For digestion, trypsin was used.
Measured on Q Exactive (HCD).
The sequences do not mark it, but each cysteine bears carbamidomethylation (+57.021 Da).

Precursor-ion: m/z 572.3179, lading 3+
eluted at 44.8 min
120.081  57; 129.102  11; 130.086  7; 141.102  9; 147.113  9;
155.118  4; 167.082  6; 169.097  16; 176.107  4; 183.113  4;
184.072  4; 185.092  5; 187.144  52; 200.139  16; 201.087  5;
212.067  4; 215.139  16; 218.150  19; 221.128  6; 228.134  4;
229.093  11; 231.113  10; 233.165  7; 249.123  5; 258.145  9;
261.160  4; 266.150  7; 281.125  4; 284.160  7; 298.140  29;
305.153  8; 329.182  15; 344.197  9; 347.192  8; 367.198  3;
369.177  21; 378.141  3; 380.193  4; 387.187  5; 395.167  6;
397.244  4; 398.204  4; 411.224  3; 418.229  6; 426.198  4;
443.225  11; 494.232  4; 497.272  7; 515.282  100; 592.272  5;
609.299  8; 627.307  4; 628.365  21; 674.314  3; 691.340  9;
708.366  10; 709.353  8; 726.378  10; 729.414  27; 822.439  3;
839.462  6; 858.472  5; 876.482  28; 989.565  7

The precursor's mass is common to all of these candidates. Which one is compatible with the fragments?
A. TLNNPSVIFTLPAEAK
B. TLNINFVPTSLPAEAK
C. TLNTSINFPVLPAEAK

A, namely TLNNPSVIFTLPAEAK.

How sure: secure, 99%
Annotation: {"y(1)": 147.113, "y(2)": 218.150, "y(3)": 347.192, "y(4)": 418.229, "y(5)": 515.282, "y(5)++": 258.145, "y(6)": 628.365, "y(7)": 729.414, "y(8)": 876.482, "y(9)": 989.565, "b(2)": 215.139, "b(3)": 329.182, "b(4)": 443.225, "b(6)": 627.307, "b(7)": 726.378, "b(8)": 839.462, "y(1)-H2O": 129.102, "y(1)-NH3": 130.086, "y(2)-H2O": 200.139, "y(5)-H2O": 497.272, "y(8)-H2O": 858.472, "b(4)-NH3": 426.198, "b(6)-H2O": 609.299, "b(7)-H2O": 708.366, "b(7)-NH3": 709.353, "b(8)-NH3": 822.439, "a(2)": 187.144, "internal PA-CO": 141.102, "internal PS-H2O": 167.082, "internal PA": 169.097, "internal PS": 185.092, "internal AE": 201.087, "internal FT-CO": 221.128, "internal LN": 228.134, "internal NN": 229.093, "internal FT-H2O": 231.113, "internal IF-CO": 233.165, "internal FT": 249.123, "internal IF": 261.160, "internal PSV-H2O": 266.150, "internal PSV": 284.160, "internal PAE": 298.140, "internal PAEA": 369.177, "internal PSVI": 397.244, "internal NPSV": 398.204, "internal LPAE": 411.224, "imm F": 120.081}